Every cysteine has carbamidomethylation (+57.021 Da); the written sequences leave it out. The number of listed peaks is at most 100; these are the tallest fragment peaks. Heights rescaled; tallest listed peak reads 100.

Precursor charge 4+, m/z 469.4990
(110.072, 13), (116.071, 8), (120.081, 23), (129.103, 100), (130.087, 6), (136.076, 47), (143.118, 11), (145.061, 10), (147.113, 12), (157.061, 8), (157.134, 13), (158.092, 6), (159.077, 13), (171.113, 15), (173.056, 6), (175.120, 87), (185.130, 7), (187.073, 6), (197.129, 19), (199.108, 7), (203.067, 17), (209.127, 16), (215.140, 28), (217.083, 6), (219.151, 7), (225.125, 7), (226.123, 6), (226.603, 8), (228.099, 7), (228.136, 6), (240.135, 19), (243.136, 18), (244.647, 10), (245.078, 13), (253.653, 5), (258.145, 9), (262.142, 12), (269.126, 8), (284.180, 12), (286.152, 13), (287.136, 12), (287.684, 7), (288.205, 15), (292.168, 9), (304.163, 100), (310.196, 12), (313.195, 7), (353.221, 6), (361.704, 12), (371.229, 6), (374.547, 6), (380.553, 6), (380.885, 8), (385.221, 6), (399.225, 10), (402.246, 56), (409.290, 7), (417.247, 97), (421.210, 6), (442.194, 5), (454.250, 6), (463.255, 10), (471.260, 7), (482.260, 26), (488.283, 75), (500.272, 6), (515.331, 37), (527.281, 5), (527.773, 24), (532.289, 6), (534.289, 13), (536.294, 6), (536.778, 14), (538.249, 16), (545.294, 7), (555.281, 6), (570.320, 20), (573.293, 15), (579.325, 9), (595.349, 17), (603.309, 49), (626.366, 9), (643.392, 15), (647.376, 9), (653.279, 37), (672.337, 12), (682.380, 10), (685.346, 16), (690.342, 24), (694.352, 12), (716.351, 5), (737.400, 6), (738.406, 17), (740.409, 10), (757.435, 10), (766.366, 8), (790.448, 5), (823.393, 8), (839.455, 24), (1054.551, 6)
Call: ELKEISKDEISDALER
Posterior probability: 99%
Precursor mass error: +1.9 ppm
Explained intensity: 49%
Measured neutral mass: 1873.967 Da
Marked peaks: 175.120 is y1+; 304.163 is y2+; 417.247 is y3+; 209.127 is y3++; 488.283 is y4+; 244.647 is y4++; 603.309 is y5+; 690.342 is y6+; 243.136 is b2+; 371.229 is b3+; 500.272 is b4+; 536.778 is b9++; 694.352 is b12++; 158.092 is y1-NH3+; 286.152 is y2-H2O+; 287.136 is y2-NH3+; 471.260 is y4-NH3+; 672.337 is y6-H2O+; 225.125 is b2-H2O+; 353.221 is b3-H2O+; 482.260 is b4-H2O+; 595.349 is b5-H2O+; 682.380 is b6-H2O+; 463.255 is b8-H2O++; 1054.551 is b9-H2O+; 527.773 is b9-H2O++; 685.346 is b12-H2O++; 215.140 is a2+; 157.134 is internal AL-CO; 159.077 is internal DA-CO; 185.130 is internal AL; 187.073 is internal DA; 203.067 is internal SD; 217.083 is internal DE-CO; 240.135 is internal KE-H2O; 245.078 is internal DE; 258.145 is internal KE
Likely interfering peptide: YKELINQLNIR, 3+, precursor 468.61. Ions: 288.205 is y2+; 292.168 is b2+; 402.246 is y3+; 421.210 is b3+; 515.331 is y4+; 534.289 is b4+; 643.392 is y5+; 647.376 is b5+; 757.435 is y6+

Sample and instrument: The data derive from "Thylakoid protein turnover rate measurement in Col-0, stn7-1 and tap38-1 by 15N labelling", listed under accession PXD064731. Biological source: Arabidopsis thaliana. Conditions of this sample: strain: Col-0; genotype: wild type; treatment: 15N metabolic labelling. Proteolytic enzyme: trypsin. Spectra were recorded on Orbitrap Exploris 240 using HCD fragmentation.